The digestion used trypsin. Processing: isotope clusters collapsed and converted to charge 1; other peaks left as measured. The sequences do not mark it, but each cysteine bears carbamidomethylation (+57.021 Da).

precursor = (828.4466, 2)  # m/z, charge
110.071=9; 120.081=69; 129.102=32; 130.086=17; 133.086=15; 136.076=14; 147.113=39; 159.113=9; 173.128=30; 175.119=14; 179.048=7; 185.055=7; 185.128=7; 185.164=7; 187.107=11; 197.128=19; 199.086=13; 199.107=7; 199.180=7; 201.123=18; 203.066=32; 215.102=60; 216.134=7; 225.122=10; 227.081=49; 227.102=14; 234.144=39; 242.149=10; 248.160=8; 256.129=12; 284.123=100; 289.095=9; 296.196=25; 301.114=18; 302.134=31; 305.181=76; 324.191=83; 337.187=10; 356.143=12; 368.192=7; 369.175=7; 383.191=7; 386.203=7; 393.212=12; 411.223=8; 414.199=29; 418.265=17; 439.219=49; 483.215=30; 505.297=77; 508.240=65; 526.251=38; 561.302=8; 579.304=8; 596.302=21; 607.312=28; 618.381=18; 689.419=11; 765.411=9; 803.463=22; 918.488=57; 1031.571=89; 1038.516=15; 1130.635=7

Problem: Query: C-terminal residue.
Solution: Lysine (K)

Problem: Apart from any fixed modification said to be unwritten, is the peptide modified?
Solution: Yes, specifically cyclisation to pyroglutamate on the N-terminus.

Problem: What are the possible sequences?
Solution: (pyro)-QIVDSVIDNAISIASK, confident

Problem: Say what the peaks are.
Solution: 284.123: internal VDS-H2O | 1031.571: y10 | 324.191: b3 | 505.297: y5 | 305.181: y3 | 508.240: b5-H2O | 215.102: internal VD | 918.488: y9 | 439.219: b4 | 234.144: y2 | 147.113: y1 | 526.251: b5 | 203.066: internal DS | 129.102: y1-H2O | 302.134: internal VDS | 173.128: internal IS-CO | 414.199: internal IDNA | 607.312: b6-H2O | 296.196: a3 | 803.463: y8 | 197.128: a2 | 301.114: internal DNA | 618.381: y6 | 201.123: internal IS | 418.265: y4 | 130.086: y1-NH3 | 1038.516: b10 | 689.419: y7 | 187.107: internal SV | 225.122: b2 | 159.113: internal SV-CO | 411.223: a4 | 1130.635: y11 | 386.203: internal NAIS | 216.134: y2-H2O | 185.055: internal DS-H2O | 185.128: internal AI

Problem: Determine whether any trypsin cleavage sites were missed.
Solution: Missed sites: 0.

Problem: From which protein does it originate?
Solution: Brefeldin A-inhibited guanine nucleotide-exchange protein 1 isoform X1 (LOC118272918, A0A2H1V359, Spodoptera frugiperda), residues 276 to 291.

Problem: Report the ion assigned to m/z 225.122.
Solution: Assignment for m/z 225.122: b2, i.e. the first 2 residues (QI), charge 1+.

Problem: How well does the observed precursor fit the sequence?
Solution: The theoretical m/z is 828.4462, which gives an error of +0.5 ppm.